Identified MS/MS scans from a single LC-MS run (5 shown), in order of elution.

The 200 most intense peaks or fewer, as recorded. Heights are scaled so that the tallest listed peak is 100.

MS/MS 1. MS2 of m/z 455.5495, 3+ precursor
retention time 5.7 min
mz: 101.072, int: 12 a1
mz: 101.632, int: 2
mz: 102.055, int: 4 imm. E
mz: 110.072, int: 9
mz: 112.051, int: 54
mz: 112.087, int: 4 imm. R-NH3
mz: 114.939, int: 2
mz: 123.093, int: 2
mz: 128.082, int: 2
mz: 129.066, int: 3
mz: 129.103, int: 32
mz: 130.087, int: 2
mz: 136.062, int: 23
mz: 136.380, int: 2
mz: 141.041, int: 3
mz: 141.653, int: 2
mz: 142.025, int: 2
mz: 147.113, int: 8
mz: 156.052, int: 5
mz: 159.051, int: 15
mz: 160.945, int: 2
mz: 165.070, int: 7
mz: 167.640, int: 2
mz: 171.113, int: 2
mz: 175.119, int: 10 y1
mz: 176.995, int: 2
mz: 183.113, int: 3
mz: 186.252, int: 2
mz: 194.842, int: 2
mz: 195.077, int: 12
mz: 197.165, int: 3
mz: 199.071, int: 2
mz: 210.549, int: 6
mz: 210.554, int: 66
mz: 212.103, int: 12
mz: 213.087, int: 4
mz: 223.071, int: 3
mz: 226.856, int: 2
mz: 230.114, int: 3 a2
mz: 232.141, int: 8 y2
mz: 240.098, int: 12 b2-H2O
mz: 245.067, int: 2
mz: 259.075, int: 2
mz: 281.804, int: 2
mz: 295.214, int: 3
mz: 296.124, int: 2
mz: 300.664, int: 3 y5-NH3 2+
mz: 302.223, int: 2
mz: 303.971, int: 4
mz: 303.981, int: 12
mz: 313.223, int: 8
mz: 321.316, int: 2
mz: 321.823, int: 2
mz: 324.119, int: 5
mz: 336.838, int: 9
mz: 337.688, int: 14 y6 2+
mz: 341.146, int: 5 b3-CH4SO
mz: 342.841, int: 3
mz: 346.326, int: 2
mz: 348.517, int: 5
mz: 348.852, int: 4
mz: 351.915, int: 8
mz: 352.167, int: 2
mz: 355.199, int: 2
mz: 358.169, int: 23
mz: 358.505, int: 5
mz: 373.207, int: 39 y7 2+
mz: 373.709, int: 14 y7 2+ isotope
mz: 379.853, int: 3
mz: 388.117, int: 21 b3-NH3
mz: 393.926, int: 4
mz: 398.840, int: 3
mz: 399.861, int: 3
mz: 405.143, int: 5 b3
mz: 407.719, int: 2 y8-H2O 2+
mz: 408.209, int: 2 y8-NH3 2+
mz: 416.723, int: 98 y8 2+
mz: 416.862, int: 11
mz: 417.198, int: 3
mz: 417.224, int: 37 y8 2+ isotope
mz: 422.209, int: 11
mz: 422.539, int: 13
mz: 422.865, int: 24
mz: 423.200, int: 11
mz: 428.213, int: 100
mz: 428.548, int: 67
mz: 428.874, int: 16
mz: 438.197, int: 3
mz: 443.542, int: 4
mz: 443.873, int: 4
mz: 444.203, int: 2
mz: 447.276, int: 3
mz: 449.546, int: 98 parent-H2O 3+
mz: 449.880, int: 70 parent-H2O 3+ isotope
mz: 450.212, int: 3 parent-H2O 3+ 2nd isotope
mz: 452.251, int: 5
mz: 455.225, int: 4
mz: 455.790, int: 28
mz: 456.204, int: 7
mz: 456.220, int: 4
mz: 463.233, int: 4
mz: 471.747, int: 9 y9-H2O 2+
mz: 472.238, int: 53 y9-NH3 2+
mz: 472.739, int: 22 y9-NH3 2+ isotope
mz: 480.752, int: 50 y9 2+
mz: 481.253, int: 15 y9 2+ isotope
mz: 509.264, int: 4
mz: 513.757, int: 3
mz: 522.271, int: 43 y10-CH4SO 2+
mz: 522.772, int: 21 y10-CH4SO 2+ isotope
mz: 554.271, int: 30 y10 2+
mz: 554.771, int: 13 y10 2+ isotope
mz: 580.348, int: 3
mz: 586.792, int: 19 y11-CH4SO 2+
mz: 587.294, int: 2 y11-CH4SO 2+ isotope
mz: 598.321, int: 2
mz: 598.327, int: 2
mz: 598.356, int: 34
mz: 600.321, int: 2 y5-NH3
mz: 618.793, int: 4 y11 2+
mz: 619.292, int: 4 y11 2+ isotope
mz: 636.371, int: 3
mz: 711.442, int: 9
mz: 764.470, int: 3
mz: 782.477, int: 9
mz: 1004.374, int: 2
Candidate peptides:
1. QEM[+15.9949]QSAGSQR[+14.0157]GR	strong
Mods: oxidation on M3 and methylation on R10 | Monoisotopic mass: 1363.6263 Da | Precursor mass error: +0.3 ppm | Matched intensity: 48% | Neutral mass: 1363.627 Da

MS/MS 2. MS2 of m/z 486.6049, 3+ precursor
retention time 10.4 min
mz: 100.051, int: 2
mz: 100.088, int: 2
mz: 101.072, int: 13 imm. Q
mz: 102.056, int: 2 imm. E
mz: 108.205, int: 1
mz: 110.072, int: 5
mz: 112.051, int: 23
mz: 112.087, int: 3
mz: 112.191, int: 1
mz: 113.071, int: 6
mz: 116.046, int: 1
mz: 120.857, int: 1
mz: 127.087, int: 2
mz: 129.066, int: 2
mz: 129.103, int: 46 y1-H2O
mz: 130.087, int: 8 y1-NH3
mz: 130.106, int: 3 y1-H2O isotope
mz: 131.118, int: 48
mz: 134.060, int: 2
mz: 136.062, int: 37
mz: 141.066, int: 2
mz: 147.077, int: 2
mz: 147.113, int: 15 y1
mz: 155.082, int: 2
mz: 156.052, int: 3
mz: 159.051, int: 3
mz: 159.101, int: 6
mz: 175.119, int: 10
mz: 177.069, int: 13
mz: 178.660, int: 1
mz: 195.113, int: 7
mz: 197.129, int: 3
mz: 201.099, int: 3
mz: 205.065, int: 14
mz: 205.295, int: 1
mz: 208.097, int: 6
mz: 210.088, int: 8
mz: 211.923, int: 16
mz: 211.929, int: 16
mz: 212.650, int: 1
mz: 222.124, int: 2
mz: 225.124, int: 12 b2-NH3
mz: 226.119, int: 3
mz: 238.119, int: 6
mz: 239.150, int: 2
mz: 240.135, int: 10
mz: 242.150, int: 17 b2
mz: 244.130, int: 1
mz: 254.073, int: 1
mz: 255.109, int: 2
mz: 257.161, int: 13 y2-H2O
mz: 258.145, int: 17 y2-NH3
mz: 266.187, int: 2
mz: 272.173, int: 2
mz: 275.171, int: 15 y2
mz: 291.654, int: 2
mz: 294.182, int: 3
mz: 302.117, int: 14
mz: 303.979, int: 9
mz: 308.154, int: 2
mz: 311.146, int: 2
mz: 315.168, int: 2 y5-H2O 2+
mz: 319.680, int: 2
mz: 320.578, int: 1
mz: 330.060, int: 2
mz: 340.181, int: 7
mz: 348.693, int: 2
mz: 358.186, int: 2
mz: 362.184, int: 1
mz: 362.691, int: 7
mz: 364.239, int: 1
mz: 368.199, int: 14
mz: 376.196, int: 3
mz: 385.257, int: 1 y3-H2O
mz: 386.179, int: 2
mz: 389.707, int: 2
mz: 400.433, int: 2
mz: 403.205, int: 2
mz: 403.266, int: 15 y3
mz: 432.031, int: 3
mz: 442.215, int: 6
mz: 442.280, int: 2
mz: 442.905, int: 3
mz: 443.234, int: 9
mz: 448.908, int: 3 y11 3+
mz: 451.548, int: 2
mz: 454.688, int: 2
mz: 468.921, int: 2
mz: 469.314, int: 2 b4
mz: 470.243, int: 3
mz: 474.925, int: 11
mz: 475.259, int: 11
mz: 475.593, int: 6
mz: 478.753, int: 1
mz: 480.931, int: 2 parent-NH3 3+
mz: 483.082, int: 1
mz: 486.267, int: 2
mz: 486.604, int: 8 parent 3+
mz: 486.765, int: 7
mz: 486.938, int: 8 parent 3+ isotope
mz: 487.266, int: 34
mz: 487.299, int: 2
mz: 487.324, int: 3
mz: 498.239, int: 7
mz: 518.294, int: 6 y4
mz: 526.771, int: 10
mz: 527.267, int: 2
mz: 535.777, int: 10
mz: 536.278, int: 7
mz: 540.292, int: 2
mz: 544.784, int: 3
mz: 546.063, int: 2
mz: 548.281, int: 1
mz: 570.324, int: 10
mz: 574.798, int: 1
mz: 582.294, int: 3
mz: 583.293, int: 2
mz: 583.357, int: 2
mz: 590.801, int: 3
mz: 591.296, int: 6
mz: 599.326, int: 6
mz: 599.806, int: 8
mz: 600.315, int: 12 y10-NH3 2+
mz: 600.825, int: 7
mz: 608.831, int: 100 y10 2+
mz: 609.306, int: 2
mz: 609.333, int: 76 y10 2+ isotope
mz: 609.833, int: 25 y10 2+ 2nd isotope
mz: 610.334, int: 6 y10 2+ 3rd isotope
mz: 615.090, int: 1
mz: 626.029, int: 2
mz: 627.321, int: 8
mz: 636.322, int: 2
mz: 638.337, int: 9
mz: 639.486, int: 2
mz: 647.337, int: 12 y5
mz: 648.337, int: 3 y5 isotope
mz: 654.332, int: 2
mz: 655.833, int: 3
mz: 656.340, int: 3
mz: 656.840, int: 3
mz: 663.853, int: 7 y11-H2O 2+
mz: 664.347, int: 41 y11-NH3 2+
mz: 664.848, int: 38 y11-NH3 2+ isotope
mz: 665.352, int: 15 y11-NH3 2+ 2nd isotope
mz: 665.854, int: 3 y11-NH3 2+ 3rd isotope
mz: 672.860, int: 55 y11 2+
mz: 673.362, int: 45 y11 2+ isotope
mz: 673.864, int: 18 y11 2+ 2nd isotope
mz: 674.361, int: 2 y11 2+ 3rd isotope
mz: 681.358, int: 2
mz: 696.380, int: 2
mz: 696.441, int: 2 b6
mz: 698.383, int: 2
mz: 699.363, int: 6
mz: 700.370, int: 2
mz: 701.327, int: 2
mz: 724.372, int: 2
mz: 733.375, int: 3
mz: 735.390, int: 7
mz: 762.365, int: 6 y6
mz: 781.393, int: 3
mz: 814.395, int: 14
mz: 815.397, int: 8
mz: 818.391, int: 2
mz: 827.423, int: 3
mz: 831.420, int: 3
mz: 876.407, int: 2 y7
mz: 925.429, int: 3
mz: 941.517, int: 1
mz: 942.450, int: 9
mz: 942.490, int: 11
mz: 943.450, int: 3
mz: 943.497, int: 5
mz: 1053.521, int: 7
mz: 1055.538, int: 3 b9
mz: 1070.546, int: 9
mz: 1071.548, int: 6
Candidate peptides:
1. LQGK[+42.0470]INDEDKQK	strong
Mods: trimethylation on K4 | Monoisotopic mass: 1456.7886 Da | Precursor mass error: +3.0 ppm | Matched intensity: 48% | Neutral mass: 1456.793 Da

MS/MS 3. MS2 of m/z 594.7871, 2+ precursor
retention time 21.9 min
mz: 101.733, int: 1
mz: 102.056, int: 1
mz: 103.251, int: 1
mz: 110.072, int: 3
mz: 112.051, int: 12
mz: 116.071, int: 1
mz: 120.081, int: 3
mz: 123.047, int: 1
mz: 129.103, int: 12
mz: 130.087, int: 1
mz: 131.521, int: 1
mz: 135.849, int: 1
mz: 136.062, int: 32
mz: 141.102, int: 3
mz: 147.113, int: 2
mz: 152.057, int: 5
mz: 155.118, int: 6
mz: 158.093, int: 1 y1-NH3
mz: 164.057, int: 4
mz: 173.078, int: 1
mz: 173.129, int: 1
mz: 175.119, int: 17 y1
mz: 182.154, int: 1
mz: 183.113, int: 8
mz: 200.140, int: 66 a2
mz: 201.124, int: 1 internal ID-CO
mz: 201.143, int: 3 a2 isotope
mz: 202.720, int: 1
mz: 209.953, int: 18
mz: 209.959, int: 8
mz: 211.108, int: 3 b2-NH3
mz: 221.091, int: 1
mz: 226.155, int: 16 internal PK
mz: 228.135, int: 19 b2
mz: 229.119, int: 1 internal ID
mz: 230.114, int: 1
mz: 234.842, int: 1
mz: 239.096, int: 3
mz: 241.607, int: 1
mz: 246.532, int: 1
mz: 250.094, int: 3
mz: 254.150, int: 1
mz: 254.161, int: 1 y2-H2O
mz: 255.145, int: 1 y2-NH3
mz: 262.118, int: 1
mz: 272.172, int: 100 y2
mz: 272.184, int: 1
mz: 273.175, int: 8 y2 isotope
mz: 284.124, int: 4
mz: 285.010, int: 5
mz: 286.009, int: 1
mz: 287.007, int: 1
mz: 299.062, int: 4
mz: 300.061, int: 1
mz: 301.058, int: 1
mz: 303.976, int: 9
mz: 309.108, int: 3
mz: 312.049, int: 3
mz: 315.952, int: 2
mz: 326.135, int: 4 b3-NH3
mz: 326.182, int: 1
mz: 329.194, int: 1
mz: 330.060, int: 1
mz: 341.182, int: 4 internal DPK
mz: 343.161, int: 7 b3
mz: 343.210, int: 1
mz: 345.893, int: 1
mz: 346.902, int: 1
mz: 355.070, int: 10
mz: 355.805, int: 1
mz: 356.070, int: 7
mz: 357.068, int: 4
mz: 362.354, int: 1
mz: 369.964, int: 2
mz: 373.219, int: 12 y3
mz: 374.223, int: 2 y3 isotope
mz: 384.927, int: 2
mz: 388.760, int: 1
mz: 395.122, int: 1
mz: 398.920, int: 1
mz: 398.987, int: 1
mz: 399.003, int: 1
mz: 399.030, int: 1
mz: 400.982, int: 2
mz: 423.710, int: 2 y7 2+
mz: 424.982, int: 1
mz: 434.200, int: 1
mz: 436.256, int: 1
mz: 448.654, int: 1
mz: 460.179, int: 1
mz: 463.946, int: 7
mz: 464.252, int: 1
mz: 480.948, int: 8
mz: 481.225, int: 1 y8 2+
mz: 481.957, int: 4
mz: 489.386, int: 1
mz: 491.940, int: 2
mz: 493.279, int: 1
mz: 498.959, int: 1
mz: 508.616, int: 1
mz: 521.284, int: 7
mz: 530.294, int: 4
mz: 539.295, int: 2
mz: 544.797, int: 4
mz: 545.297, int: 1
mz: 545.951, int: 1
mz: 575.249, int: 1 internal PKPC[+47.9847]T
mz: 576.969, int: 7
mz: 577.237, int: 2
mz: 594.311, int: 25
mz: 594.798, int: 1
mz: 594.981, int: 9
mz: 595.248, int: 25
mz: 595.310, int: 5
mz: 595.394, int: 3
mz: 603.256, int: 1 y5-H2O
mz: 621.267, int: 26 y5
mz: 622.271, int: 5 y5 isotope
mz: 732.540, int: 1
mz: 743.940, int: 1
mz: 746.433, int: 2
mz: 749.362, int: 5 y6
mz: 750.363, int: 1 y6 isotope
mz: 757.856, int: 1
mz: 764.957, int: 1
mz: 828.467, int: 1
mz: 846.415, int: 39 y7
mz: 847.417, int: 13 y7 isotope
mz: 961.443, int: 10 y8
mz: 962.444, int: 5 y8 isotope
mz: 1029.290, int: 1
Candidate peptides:
1. NIDPKPC[+47.9847]TPR	strong
Mods: trioxidation on C7 | Monoisotopic mass: 1187.5605 Da | Precursor mass error: -0.7 ppm | Matched intensity: 52% | Neutral mass: 1187.560 Da

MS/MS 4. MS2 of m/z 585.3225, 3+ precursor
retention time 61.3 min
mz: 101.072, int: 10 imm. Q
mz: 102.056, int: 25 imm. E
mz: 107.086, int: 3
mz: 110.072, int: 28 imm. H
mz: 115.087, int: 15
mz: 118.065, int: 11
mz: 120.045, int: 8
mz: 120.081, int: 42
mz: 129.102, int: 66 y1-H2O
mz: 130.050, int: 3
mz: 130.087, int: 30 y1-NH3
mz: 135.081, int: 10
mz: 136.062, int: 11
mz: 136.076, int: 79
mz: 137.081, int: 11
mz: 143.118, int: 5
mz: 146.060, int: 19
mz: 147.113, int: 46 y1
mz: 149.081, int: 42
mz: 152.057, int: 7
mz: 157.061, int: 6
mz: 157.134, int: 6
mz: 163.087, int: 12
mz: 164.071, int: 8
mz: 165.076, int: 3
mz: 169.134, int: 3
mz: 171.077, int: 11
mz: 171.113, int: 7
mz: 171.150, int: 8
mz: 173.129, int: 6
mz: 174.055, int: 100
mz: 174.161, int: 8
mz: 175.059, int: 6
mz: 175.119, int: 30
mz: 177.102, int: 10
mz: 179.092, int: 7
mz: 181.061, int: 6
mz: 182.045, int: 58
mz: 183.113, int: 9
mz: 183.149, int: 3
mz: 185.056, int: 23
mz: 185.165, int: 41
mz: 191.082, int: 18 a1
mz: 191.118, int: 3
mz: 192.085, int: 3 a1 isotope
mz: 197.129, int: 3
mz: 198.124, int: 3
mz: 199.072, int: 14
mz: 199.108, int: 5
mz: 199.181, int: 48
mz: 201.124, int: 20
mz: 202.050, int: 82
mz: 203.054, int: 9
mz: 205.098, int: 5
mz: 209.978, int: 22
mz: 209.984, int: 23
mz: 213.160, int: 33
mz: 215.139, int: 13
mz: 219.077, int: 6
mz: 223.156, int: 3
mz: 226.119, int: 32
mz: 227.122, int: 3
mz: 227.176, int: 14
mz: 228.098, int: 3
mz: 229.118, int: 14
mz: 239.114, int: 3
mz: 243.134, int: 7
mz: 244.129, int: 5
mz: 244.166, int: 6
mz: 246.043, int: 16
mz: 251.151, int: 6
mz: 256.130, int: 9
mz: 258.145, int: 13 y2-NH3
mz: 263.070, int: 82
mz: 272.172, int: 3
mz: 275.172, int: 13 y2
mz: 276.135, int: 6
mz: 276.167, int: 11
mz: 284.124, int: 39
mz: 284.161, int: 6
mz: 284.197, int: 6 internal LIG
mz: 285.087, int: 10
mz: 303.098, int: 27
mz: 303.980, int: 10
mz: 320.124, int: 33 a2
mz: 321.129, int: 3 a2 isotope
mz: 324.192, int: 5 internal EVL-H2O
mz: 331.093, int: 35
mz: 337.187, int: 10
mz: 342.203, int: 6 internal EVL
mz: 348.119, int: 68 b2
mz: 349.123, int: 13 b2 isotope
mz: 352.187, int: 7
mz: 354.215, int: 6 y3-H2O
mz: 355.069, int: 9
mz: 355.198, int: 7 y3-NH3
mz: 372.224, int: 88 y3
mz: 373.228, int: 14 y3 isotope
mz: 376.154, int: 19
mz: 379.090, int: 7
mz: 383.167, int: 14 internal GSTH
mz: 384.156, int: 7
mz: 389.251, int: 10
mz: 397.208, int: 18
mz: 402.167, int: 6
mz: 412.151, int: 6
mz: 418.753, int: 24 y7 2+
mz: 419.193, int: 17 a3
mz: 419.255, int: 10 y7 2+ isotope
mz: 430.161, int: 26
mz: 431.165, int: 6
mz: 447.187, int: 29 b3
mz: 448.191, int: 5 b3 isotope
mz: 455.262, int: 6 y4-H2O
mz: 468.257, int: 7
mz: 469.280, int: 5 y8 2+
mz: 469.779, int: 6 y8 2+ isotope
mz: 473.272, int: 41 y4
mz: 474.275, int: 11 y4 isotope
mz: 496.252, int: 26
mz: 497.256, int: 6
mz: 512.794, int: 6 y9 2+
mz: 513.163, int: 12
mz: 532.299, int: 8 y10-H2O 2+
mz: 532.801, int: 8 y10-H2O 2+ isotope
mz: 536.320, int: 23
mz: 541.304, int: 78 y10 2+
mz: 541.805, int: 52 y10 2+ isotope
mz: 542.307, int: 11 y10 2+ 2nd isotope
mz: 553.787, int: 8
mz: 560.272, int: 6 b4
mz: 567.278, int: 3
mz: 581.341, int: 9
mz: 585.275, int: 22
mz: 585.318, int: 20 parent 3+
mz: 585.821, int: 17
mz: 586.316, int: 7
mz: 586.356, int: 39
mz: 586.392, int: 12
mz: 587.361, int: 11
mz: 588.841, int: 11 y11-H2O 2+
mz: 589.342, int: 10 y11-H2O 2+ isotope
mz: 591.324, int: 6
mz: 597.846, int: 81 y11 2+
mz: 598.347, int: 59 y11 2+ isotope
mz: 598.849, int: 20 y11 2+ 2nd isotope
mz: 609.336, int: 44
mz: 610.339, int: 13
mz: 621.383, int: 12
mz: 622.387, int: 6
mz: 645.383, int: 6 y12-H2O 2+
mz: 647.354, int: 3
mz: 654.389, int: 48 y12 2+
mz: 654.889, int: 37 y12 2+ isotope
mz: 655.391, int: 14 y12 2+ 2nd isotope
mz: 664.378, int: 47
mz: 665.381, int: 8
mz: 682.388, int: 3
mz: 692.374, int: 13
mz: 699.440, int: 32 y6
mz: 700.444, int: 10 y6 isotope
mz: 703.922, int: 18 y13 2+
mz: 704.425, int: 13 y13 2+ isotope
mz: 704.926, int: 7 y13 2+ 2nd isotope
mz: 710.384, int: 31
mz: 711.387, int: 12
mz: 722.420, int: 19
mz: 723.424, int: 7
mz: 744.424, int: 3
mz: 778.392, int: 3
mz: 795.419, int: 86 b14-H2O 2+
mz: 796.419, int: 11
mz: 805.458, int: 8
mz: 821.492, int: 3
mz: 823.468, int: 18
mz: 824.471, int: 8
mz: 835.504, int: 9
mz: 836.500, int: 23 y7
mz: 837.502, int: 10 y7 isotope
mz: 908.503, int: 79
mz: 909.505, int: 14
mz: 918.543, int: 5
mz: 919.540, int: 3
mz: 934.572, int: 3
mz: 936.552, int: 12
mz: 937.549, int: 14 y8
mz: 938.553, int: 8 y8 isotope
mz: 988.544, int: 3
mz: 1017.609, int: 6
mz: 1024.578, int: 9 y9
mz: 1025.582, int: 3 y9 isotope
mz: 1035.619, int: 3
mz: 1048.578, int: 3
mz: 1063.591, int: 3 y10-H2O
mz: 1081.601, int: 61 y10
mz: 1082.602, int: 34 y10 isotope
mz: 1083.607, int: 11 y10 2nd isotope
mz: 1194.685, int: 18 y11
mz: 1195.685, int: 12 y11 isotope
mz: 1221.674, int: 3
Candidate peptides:
1. W[+31.9898]EVLIGSTHILTPQK	strong
Mods: dioxidation on W1 | Monoisotopic mass: 1752.9410 Da | Precursor mass error: +2.6 ppm | Matched intensity: 43% | Neutral mass: 1752.946 Da

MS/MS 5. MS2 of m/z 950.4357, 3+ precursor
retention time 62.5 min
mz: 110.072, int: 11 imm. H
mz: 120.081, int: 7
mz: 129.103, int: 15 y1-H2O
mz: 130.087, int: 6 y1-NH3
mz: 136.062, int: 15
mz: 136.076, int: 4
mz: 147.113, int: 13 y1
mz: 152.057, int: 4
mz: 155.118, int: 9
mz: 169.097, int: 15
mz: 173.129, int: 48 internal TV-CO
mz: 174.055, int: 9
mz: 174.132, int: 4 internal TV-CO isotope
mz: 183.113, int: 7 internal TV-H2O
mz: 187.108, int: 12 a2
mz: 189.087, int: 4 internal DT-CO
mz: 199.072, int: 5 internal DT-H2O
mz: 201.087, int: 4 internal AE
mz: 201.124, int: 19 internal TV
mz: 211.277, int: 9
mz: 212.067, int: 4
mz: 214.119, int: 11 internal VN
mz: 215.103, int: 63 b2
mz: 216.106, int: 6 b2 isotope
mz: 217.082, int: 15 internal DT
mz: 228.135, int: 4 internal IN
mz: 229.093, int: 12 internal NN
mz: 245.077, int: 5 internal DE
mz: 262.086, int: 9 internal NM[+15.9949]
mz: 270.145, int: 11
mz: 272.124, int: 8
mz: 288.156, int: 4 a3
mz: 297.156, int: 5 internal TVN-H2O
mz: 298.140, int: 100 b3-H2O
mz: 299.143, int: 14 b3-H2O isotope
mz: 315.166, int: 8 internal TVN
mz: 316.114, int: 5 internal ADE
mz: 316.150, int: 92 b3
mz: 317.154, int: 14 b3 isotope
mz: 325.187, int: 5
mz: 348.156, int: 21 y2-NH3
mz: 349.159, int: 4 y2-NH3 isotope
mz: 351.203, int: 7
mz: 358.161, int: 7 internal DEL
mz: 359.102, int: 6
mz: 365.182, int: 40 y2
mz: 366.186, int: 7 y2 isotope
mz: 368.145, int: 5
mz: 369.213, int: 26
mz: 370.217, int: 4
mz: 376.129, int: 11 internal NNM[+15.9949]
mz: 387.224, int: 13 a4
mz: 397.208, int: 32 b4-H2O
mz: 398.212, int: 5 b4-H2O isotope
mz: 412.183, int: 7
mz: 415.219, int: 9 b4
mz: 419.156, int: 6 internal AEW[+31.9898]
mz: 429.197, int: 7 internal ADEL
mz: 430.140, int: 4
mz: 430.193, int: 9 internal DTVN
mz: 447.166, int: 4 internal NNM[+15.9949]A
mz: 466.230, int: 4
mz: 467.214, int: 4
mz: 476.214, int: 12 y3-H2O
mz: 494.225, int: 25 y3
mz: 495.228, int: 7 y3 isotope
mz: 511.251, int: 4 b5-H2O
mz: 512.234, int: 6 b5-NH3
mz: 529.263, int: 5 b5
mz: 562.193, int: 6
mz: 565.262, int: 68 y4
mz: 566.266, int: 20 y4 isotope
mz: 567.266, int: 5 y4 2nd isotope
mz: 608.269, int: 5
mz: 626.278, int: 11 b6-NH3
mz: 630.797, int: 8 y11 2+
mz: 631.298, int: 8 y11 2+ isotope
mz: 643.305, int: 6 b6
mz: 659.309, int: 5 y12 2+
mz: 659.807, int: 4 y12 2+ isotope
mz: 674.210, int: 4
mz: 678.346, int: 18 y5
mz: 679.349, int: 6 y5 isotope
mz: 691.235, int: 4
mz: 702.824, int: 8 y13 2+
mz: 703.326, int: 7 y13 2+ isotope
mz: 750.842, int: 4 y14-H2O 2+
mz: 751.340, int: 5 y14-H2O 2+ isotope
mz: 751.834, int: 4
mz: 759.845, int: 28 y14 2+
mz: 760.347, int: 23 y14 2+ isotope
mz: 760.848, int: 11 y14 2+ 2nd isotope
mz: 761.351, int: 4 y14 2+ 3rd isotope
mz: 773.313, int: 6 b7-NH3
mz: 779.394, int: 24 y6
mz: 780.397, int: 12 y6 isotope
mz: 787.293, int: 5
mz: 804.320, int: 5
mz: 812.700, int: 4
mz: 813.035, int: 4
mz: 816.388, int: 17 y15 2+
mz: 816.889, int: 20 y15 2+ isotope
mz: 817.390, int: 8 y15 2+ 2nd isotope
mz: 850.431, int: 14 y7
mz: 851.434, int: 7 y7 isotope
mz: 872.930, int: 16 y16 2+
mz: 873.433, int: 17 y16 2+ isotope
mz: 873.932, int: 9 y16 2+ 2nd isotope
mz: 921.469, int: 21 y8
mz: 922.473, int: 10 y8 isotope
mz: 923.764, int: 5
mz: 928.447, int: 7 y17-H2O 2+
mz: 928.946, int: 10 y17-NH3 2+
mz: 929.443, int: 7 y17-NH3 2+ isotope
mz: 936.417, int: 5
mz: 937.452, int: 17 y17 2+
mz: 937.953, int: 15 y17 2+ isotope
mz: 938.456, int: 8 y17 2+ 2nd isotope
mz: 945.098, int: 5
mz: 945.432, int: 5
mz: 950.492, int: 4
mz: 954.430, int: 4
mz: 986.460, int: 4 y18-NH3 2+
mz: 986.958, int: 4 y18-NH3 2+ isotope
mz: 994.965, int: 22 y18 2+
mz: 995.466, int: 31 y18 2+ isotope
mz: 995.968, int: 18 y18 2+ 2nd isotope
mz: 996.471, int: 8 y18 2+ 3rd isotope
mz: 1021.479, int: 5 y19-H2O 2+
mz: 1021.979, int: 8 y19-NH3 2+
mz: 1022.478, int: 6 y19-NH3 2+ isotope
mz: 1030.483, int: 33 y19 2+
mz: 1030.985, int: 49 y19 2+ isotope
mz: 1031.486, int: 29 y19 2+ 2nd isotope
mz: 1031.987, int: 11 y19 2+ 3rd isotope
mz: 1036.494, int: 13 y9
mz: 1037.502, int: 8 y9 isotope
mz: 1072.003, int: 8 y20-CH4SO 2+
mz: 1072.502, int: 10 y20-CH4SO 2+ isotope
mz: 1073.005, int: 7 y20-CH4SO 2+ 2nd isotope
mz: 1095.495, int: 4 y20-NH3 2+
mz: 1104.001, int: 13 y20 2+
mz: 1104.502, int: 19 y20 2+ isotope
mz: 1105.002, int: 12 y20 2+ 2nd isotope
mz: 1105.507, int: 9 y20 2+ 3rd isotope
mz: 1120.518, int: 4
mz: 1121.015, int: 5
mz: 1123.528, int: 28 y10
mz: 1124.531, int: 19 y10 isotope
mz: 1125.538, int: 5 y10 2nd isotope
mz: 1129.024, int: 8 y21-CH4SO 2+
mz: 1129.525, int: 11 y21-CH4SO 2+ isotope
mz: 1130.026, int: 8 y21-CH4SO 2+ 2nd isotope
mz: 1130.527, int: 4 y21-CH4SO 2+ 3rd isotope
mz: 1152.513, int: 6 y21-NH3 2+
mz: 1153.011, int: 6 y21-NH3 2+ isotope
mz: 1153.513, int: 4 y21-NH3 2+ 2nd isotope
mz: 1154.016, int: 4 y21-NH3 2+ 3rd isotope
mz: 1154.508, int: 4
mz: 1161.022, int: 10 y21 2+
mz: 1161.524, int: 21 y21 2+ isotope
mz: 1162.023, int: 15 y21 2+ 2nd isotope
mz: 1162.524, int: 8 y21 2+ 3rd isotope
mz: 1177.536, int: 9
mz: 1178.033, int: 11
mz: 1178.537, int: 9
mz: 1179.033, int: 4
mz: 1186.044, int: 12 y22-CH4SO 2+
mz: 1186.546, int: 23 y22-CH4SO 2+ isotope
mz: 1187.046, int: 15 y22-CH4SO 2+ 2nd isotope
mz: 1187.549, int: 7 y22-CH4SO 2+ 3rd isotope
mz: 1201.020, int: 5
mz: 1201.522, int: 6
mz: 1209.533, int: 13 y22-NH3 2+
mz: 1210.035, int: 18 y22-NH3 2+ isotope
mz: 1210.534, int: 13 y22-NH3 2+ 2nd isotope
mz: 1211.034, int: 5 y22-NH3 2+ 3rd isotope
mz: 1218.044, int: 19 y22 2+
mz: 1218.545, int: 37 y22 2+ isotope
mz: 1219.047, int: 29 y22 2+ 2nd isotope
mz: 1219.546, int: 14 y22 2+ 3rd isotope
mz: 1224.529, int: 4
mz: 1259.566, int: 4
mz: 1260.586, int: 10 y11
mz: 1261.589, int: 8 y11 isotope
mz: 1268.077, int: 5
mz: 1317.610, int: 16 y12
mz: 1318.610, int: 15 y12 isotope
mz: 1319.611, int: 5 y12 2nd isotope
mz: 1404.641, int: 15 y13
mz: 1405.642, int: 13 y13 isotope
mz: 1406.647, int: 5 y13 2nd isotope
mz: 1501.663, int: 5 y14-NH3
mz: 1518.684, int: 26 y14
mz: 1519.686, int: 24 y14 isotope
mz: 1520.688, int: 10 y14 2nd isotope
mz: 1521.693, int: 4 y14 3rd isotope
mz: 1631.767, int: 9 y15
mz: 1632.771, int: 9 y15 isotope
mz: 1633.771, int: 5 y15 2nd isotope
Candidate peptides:
1. VDTVNNM[+15.9949]ADELINSGHSDAATIAEW[+31.9898]K	strong
Mods: oxidation on M7 and dioxidation on W25 | Monoisotopic mass: 2848.2821 Da | Precursor mass error: +1.1 ppm | Matched intensity: 87% | Neutral mass: 2848.285 Da

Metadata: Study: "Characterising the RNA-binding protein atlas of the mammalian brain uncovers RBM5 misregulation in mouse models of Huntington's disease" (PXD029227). The sample was prepared from Mus musculus. Sample conditions: material: brain hemisphere dissociated cells; genotype: wild type (R6/2 littermate); treatment: UV cross-linked (254 nm); extract: oligo(dT) pull-down of RNA-bound peptides; method: Q Exactive HF, C18 nanoLC, DDA. The digesting enzyme was trypsin. Frag. method: HCD.